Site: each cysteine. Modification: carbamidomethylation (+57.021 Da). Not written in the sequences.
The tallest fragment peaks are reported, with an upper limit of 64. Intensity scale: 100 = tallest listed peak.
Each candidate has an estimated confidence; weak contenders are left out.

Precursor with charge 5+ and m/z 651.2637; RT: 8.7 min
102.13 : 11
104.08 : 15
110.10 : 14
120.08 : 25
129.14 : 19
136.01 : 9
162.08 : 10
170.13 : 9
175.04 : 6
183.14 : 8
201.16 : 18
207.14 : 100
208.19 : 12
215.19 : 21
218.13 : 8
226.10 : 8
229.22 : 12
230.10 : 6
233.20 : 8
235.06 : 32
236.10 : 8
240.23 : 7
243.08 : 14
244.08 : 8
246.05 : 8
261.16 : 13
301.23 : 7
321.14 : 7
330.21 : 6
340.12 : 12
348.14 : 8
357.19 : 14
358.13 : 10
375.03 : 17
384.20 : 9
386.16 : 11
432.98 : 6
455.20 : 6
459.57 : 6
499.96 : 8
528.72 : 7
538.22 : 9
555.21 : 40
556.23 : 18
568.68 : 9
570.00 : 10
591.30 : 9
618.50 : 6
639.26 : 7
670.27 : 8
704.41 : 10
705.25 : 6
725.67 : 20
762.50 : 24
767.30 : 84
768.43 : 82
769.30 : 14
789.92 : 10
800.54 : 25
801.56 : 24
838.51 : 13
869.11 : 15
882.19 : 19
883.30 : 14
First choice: SFLENMEVECNYHCYHEKDPDGCYR
Conf.: 0.99
Theoretical neutral mass: 3251.2841 Da; Precursor error: -0.6 ppm
Annotation: a2 207.14, y6 767.30, y4 555.21, b2 235.06, Imm-F 120.08, y12 2+ 800.54, y7 882.19, y4 isotope 556.23, y13 2+ 869.11, Imm-M 104.08, Imm-H 110.10, y6 2+ 384.20, Imm-Y 136.01, b5 591.30, y4-NH3 538.22, b3 348.14, y5 670.27, y2-NH3 321.14, y1 175.04, b3-H2O 330.21

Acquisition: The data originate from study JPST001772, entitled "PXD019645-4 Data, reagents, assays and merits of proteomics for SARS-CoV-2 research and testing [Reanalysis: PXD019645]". Digestion: trypsin. Instrument used: Orbitrap Fusion Lumos. Expect fragment mass errors of up to 0.5 m/z.